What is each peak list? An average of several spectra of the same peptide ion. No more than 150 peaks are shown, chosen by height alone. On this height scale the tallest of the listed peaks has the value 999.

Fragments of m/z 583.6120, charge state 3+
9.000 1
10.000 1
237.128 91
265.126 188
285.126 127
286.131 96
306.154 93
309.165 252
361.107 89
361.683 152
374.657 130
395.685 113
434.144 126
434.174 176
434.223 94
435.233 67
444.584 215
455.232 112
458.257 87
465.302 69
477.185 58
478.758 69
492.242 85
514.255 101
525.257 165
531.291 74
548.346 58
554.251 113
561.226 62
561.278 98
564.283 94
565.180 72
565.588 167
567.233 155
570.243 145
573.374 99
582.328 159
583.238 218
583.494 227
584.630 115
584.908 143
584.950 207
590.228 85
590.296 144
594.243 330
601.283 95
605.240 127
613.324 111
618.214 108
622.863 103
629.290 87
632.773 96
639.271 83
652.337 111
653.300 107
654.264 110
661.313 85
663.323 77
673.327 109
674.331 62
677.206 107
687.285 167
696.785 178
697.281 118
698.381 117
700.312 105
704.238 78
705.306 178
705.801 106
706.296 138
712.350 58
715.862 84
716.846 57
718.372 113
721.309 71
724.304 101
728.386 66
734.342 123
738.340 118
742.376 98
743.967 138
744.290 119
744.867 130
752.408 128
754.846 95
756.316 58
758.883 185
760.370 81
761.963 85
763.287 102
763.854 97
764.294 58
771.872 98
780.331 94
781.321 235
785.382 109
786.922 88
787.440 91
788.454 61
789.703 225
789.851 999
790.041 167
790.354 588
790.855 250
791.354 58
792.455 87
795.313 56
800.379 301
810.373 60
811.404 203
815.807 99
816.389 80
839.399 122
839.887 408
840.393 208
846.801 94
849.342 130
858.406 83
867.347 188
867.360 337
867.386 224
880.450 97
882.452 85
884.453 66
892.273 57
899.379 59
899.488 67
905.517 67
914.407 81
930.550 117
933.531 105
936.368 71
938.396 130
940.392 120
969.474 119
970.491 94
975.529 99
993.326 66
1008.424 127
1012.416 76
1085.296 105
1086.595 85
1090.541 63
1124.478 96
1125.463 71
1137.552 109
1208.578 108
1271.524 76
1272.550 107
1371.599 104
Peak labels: 434.223 y4, 594.243 y5, 780.331 y6, 867.360 y7, 434.174 y7²⁺, 938.396 y8, 1124.478 y9, 1271.524 y10, 789.851 y13²⁺, 839.399 y14²⁺, 811.404 b7, 882.452 b8, 969.474 b9, 763.287 y6-NH3, 849.342 y7-H2O, 781.321 y13-NH3²⁺, 1137.552 b10-H2O, 434.144 internal-SWC(+57.02), 455.232 internal-AVHF, 764.294 y6-NH3 13C, 790.354 y13²⁺ 13C, 790.855 y13²⁺ 13C2, 791.354 y13²⁺ 13C3, 970.491 b9 13C, 1125.463 y9 13C
Putative peptide: AVAVHFWASWC(+57.02)EASK
Est. probability: 0.99
Modified residues: carbamidomethylation on C11; Monoisotopic mass: 1747.8141 Da; Intensity explained: 25%; Order taken from the database: A3-H5, E12-K15

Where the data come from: The analysed material came from Zea mays. How were the ions fragmented? By CID.